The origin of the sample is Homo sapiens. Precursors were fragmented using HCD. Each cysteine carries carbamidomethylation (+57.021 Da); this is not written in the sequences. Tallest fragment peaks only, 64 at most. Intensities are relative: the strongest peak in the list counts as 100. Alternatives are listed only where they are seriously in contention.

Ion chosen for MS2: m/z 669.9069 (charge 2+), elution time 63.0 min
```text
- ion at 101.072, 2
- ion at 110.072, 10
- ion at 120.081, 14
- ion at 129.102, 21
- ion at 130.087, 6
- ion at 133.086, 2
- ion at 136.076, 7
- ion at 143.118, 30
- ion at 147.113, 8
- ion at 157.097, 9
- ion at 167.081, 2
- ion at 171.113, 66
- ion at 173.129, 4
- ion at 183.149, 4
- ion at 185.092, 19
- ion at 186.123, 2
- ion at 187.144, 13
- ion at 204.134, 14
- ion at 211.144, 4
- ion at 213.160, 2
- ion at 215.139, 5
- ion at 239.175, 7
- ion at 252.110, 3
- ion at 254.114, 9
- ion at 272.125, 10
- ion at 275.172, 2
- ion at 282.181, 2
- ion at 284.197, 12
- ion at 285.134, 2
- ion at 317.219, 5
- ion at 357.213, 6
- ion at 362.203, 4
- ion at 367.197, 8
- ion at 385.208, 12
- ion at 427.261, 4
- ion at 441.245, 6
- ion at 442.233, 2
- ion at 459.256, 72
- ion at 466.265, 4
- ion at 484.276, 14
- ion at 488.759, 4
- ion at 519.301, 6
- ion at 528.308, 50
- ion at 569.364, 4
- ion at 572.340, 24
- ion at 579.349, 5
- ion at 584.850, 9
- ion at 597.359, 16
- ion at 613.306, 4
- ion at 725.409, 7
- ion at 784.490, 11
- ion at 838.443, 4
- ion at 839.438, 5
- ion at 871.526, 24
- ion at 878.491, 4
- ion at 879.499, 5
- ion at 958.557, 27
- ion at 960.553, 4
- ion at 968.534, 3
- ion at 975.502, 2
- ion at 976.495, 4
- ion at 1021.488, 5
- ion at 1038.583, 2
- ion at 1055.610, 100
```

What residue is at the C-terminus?
Residue: lysine (K).

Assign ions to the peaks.
147.113  y1
275.172  y2
362.203  y3
459.256  y4
572.340  y5
784.490  y7
871.526  y8
958.557  y9
1055.610  y10
528.308  y10^2
584.850  y11^2
171.113  b2
284.197  b3
129.102  y1-H2O
130.087  y1-NH3
441.245  y4-H2O
442.233  y4-NH3
427.261  y8-H2O^2
1038.583  y10-NH3
519.301  y10-H2O^2
143.118  a2
157.097  internal PS-CO
167.081  internal PS-H2O
183.149  internal IP-CO
185.092  internal PS
211.144  internal IP
213.160  internal VI
254.114  internal PSS-H2O
272.125  internal PSS
385.208  internal IPSS
484.276  internal PSSIV
597.359  internal PSSIVL
101.072  Imm-Q

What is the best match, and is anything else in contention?
AVIPSSIVLPSQK
Confidence: 99%

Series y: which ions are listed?
y1, y2, y3, y4, y5, y7, y8, y9, y10 and y11.

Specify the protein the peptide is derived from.
RING finger protein 37 (UBOX5, O94941), residues 351 to 363.

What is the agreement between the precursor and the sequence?
Calculation gives m/z 669.9032, hence an error of +5.5 ppm.

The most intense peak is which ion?
The peak at m/z 1055.610 is assigned to y10, which represents the last 10 residues (PSSIVLPSQK), charge 1+.